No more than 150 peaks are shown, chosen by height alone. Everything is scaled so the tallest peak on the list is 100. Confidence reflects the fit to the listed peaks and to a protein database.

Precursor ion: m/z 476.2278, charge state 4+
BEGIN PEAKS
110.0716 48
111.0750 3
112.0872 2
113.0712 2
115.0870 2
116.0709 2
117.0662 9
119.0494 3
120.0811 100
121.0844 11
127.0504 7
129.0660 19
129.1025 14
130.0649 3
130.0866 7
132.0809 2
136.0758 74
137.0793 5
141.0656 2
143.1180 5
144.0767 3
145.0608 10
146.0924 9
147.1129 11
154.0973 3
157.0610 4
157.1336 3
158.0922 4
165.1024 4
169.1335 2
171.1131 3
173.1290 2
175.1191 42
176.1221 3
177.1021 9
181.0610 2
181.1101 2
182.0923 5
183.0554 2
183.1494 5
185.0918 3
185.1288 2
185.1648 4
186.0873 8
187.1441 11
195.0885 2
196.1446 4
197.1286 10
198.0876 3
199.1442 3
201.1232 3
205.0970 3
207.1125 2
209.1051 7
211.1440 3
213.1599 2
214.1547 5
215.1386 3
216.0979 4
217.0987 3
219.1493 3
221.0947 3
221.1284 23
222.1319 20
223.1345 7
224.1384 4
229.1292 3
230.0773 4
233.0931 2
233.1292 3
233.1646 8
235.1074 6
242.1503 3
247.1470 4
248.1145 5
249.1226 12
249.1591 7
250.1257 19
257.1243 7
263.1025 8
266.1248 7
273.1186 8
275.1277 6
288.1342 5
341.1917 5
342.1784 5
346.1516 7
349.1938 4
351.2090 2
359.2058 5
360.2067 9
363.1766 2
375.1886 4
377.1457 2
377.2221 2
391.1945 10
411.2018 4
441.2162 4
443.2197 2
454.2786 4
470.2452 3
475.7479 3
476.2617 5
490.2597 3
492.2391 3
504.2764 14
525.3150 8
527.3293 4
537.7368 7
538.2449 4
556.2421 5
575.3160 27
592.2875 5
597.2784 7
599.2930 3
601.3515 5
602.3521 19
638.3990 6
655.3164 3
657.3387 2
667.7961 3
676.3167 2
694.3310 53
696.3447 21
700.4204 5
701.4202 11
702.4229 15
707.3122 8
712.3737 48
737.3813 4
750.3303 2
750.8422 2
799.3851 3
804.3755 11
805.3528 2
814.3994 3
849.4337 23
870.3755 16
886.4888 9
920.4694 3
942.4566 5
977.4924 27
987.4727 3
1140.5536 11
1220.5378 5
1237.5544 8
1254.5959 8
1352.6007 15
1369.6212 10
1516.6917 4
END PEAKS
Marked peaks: 175.1191 y1 +R, 391.1945 y3 +TD, 504.2764 y4 +L, 575.3160 y5 +A, 712.3737 y6 +H, 849.4337 y7 +H, 920.4694 y8 +A, 977.4924 y9 +G, 1140.5536 y10 +Y, 1254.5959 y11 +N, 1369.6212 y12 +D, 1516.6917 y13 +F, 145.0608 b2 +GS, 273.1186 b3 +Q, 158.0922 y1-NH3, 1352.6007 y12-NH3, 676.3167 y12-H2O²⁺, 750.3303 y13-NH3²⁺, 127.0504 b2-H2O, 117.0662 a2, 129.0660 int. GA, 157.1336 int. AL-CO, 181.1101 int. AH-CO, 185.1288 int. AL, 187.1441 int. LT-CO, 197.1286 int. LT-H2O, 198.0876 int. SQ-H2O, 209.1051 int. AH, 214.1547 int. QL-CO, 215.1386 int. LT, 216.0979 int. SQ, 230.0773 int. DN, 235.1074 int. FD-CO, 242.1503 int. QL, 263.1025 int. FD, 266.1248 int. GAH, 377.1457 int. FDN, 110.0716 imm(H), 112.0872 imm(R-NH3), 120.0811 imm(F), 136.0758 imm(Y), 111.0750 imm(H) iso1, 121.0844 imm(F) iso1, 137.0793 imm(Y) iso1, 176.1221 y1 iso1
Best hit: GSQLFDNYGAHHALTDR [99%]
Modified residues: none
Elemental formula: C82H120N26O27
Calculated mass: 1900.8816 Da
Precursor mass error: +0.2 ppm
Intensity explained: 50%
Bond coverage: 14 of 16
Order taken from the database: G1-S2, T15-D16

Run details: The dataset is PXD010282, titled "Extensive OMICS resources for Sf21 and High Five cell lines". The study covers Spodoptera frugiperda and Trichoplusia ni. Recorded for this sample: strain: Sf21; material: cells; extract: tryptic peptides, high pH reversed-phase prefractionated; method: MaxQuant Andromeda peak list, HCD FTMS. The digestion used trypsin. Fragment m/z values are singly charged equivalents where a charge could be assigned, and as recorded otherwise.